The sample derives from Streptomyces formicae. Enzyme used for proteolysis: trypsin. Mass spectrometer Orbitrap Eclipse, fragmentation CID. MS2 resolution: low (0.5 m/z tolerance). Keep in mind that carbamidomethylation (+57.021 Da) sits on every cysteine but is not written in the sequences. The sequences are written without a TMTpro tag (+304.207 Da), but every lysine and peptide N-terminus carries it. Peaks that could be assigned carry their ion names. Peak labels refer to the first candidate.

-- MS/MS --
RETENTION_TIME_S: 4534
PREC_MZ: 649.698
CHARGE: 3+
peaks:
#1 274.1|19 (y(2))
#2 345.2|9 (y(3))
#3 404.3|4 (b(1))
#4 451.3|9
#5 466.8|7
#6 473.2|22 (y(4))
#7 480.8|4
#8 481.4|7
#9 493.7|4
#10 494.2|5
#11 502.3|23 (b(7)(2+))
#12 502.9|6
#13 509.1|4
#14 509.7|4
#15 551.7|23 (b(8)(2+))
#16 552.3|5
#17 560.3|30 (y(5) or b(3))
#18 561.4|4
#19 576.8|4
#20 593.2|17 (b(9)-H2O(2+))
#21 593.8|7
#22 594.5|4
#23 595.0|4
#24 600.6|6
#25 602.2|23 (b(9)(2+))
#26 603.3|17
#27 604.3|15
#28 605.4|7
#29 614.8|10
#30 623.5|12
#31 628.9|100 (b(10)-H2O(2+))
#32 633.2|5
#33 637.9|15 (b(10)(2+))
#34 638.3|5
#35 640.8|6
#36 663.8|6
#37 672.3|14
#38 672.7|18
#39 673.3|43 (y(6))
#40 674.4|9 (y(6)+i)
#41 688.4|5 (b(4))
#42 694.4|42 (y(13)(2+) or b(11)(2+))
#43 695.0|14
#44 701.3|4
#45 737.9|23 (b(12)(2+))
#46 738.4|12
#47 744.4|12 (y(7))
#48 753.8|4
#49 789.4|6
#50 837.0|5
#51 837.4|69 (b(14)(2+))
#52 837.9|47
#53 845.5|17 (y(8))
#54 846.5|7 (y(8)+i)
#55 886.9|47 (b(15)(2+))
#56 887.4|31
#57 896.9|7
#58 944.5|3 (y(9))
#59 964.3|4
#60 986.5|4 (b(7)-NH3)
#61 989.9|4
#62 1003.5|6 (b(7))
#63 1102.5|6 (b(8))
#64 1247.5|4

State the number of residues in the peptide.
Residues: 16.

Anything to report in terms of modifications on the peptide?
No, there is none to report.

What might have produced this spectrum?
1. VVGQDEAVTAISQAVR [0.99]

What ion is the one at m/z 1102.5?
m/z 1102.5 represents b(8), namely the first 8 residues (VVGQDEAV), charge 1+.

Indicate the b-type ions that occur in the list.
b1, b4, b7, b8, b9, b10, b12, b14 and b15.

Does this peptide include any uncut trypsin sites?
No, none.

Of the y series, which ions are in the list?
y2, y3, y4, y6, y7, y8 and y9.